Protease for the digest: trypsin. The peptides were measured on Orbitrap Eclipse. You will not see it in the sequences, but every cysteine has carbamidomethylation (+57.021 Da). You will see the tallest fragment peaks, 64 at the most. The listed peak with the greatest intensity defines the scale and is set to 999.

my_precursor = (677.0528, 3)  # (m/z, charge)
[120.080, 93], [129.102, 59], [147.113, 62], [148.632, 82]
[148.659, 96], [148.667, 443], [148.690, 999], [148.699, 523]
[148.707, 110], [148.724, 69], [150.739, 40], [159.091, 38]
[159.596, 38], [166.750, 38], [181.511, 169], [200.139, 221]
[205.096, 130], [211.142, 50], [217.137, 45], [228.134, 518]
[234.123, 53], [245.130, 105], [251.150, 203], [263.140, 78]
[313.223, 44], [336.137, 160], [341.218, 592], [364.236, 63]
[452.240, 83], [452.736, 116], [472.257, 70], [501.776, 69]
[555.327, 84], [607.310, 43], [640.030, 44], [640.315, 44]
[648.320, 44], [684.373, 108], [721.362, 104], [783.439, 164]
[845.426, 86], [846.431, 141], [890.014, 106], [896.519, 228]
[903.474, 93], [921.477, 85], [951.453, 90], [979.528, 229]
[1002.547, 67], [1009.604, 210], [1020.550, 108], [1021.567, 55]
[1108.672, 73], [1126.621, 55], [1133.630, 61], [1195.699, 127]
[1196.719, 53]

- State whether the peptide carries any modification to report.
  No, nothing to report.

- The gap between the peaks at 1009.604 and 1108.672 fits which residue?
  The difference is 99.068, which corresponds to valine (V), residue mass 99.068.

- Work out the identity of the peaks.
  y1 at 147.113 | y5 at 555.327 | y6 at 684.373 | y7 at 783.439 | y8 at 896.519 | y9 at 1009.604 | y10 at 1108.672 | y11 at 1195.699 | y17++ at 890.014 | b2 at 251.150 | b3 at 364.236 | b6 at 607.310 | b7 at 721.362 | b9 at 921.477 | b10 at 1020.550 | b11 at 1133.630 | y1-H2O at 129.102 | b9-H2O at 903.474 | b9-H2O++ at 452.240 | b9-NH3++ at 452.736 | b10-H2O at 1002.547 | b10-H2O++ at 501.776

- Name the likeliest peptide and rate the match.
  LHIDGANLSVLLVEHALSK
Estimated confidence: secure

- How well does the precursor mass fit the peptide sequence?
  Error in ppm: -0.1 (calculated m/z 677.0529).

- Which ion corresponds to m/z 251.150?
  Peak m/z 251.150 -> b2: the first 2 residues (LH), charge 1+.